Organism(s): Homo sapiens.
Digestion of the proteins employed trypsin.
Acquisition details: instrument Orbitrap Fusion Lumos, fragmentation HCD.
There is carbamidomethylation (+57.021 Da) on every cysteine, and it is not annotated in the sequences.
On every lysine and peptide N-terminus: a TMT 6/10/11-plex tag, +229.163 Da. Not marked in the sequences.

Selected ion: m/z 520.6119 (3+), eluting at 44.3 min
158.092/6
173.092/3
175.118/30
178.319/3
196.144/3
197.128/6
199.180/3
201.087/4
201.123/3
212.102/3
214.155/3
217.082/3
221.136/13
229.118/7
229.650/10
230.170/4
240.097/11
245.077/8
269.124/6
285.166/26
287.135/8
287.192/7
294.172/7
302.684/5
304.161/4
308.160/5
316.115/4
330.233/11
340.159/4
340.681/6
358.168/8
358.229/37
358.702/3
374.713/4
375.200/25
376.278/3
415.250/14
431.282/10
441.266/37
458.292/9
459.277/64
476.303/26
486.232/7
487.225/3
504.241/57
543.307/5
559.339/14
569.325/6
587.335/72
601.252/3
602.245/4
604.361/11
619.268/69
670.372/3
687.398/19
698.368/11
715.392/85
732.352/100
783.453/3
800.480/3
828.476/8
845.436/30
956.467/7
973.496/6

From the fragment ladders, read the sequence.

Precursor (3+) at m/z 520.6119: neutral mass 1558.814 Da.

In the y series, reading runs from the C-terminus and begins at water plus a proton (19.018):
y1 175.118: +156.100 = R
y2 304.161: +129.043 = E
y3 375.200: +71.039 = A
y4 504.241: +129.041 = E
y5 619.268: +115.027 = D
y6 732.352: +113.084 = L/I
y7 845.436: +113.084 = L/I
y8 973.496: +128.060 = Q
The gap from the last y ion to the whole peptide (MH+) is 586.33, which corresponds to an open gap

Here is the b series, read from the N-terminus and starting from a proton (1.007):
b1 287.192: +286.185 = G with the terminal +229.16
b2 358.229: +71.037 = A
b3 459.277: +101.048 = T
b4 587.335: +128.058 = Q
b5 715.392: +128.057 = Q
b6 828.476: +113.084 = L/I

With a calculated mass of 1558.815 Da, GATQQILDEAER is the matched peptide. These steps cannot tell L from I.

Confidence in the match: high, 99%
Peak annotations:
y1-NH3	158.092
internal AT	173.092
y1	175.118
internal EA	201.087
internal LD-CO	201.123
internal DE-CO	217.082
internal LD	229.118
cleaved tag	230.170
internal DE	245.077
y2-NH3	287.135
b1	287.192
y2	304.161
internal DEA	316.115
a2	330.233
y3-NH3	358.168
b2	358.229
y3	375.200
a3	431.282
b3-H2O	441.266
b3	459.277
y4-H2O	486.232
y4	504.241
a4	559.339
b4-H2O	569.325
b4	587.335
y5-H2O	601.252
y5-NH3	602.245
y5	619.268
a5	687.398
b5-NH3	698.368
b5	715.392
y6	732.352
a6	800.480
b6	828.476
y7	845.436
y8-NH3	956.467
y8	973.496